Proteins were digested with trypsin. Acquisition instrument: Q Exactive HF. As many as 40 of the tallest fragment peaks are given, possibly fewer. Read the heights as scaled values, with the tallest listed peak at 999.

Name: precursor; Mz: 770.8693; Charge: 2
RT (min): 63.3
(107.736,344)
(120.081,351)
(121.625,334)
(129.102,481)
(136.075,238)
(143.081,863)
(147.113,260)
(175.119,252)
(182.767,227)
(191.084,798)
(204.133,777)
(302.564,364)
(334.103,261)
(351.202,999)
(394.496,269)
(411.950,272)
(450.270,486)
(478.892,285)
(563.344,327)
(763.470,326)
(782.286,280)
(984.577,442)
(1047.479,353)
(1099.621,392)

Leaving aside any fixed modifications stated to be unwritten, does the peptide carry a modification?
Negative.

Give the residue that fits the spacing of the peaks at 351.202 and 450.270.
Between the peaks lies a gap of 99.068, matching valine (V), for which the residue mass is 99.068.

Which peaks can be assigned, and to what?
147.113 [y1 +K], 204.133 [y2 +G], 351.202 [y3 +F], 450.270 [y4 +V], 763.470 [y7 +SLL], 334.103 [b3 +SMD], 129.102 [y1-H2O], 191.084 [a2], 120.081 [Imm-F]

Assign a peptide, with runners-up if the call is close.
1) SMDNDNTSLLVFGK: 99%

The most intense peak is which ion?
m/z 351.202 = y3; the last 3 residues (FGK), charge 1+.